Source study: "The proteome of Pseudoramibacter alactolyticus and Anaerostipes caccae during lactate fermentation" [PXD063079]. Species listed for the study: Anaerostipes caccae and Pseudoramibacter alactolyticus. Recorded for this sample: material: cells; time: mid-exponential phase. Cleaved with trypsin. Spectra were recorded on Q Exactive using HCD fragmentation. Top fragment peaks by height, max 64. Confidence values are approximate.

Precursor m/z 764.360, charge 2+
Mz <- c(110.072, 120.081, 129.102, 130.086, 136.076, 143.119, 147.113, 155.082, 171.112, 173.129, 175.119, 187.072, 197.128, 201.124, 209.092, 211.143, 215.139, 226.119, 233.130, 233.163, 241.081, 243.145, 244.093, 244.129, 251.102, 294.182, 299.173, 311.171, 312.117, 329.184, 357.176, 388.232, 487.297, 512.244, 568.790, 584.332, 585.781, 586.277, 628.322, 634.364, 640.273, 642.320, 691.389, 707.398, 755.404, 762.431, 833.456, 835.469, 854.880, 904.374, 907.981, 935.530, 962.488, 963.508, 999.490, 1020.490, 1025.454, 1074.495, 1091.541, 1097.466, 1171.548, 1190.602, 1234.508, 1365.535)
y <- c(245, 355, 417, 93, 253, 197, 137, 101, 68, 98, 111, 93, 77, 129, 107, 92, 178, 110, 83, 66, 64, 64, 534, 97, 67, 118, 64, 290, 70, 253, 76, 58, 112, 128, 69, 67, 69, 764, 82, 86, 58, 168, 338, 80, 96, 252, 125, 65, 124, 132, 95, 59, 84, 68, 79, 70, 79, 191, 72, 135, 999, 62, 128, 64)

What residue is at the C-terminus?
Lysine, written K.

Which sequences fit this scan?
ADGIPGLC[Carbamidomethyl]ETYGFK
Assignment confidence: firm, 99%

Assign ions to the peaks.
120.081 -> immonium F; 129.102 -> y1-H2O; 130.086 -> y1-NH3; 136.076 -> immonium Y; 147.113 -> y1; 187.072 -> b2; 244.093 -> b3; 294.182 -> y2; 329.184 -> a4; 357.176 -> b4; 586.277 -> y10++; 1074.495 -> y9; 1171.548 -> y10

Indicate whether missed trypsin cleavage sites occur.
No site was missed.

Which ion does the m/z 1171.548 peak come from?
The peak at m/z 1171.548 is assigned to y10, which represents the last 10 residues (PGLCETYGFK), charge 1+.

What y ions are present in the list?
y1, y2, y9 and y10.